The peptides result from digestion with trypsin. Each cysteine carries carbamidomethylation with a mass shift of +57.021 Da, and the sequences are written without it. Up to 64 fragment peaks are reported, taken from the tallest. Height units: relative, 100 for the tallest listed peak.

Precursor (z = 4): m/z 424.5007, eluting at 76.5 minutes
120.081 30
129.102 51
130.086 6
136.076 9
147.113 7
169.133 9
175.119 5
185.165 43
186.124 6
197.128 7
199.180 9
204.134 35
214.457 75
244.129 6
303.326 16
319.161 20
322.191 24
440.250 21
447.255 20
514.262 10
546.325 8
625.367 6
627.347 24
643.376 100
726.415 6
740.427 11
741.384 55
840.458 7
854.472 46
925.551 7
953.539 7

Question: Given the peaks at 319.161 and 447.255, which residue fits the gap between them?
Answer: For a gap of 128.094, the match is lysine (K), with residue mass 128.095.

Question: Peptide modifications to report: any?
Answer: No, none.

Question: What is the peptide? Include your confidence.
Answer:
#1 VLIREDLNVPVKDGK 0.99

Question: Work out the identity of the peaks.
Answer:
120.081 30 unknown
129.102 51 y1-H2O
130.086 6 y1-NH3
136.076 9 unknown
147.113 7 y1
169.133 9 VP-CO internal
175.119 5 unknown
185.165 43 a2
186.124 6 y2-H2O
197.128 7 VP internal
199.180 9 unknown
204.134 35 y2
214.457 75 unknown
244.129 6 KD internal
303.326 16 unknown
319.161 20 y3
322.191 24 y6(2+)
440.250 21 PVKD internal
447.255 20 y4
514.262 10 IRED internal
546.325 8 y5
625.367 6 y6-H2O
627.347 24 unknown
643.376 100 y6
726.415 6 b6
740.427 11 unknown
741.384 55 unknown
840.458 7 unknown
854.472 46 unknown
925.551 7 a8
953.539 7 b8

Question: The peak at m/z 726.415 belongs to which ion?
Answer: The peak at m/z 726.415 belongs to b6, i.e. the first 6 residues (VLIRED), charge 1+.

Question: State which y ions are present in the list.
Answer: y1, y2, y3, y4, y5 and y6.

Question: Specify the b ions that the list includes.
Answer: b6 and b8.